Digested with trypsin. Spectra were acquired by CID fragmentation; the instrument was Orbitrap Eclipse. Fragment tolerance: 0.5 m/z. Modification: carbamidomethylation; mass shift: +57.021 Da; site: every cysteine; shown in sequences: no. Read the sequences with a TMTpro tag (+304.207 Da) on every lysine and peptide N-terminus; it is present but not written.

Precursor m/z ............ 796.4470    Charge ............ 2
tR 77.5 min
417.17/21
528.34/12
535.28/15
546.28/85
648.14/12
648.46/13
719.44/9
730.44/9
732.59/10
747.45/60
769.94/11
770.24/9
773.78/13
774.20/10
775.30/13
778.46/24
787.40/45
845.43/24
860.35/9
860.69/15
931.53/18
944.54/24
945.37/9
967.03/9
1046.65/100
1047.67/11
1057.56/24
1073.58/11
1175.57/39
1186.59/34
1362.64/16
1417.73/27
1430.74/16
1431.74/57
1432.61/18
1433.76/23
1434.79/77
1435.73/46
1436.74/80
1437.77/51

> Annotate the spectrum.
y3 (417.17) | y4 (546.28) | y7 (845.43) | y8 (944.54) | y9 (1057.56) | y10 (1186.59) | b2 (535.28) | b3 (648.46) | b4 (747.45) | b6 (931.53) | b7 (1046.65) | b8 (1175.57) | b10 (1417.73) | y4-H2O (528.34) | b4-NH3 (730.44) | a4 (719.44) | precursor-H2O^2 (787.40) | y8 M+1 (945.37) | b7 M+1 (1047.67)

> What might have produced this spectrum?
TELVLADELER, probability 99%

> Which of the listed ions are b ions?
b2, b3, b4, b6, b7, b8 and b10.

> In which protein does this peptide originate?
HTH tetR-type domain-containing protein (KY5_1542, A0A291Q466), residues 68 to 78.

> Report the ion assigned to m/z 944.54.
At m/z 944.54: y8, corresponding to the last 8 residues (VLADELER), charge 1+.